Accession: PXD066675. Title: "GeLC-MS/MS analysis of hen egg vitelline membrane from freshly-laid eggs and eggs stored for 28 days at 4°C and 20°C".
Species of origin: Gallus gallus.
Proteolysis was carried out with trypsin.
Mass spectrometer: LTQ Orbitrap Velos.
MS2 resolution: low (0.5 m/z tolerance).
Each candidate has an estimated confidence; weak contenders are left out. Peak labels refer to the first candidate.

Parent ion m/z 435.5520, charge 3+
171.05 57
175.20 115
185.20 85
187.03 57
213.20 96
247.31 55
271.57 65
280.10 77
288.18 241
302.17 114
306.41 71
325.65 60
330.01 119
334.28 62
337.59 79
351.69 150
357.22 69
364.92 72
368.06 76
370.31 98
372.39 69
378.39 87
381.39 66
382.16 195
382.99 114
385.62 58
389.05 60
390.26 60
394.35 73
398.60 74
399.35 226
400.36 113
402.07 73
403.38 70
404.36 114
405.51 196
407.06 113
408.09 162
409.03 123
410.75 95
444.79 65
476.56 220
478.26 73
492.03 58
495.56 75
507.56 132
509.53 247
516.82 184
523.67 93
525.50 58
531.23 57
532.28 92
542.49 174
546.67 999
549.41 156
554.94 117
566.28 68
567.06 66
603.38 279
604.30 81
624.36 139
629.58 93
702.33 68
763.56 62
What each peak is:
ion	m/z
y1 +R	175.20
y2 +I	288.18
y4 +WE	603.38
y4²⁺	302.17
y5 +C(cam)	763.56
y5²⁺	382.16
y8²⁺ +DGQ	532.28
b3 +KLD	357.22
b5 +GQ	542.49
b6 +C(cam)	702.33
b6²⁺	351.69
b7²⁺ +W	444.79
b8²⁺ +E	509.53
y3-H2O	399.35
y4 13C	604.30
Call: KLDGQC(cam)WEIR (prob. 0.99)
Formula: C56H89N17O17S; Matched intensity: 29%; Cleavages seen: 7 of 9; From protein: Complement C8 gamma chain (C8G, A0A8V1AKH4); Residues whose order the peaks leave open: K1-L2, G4-Q5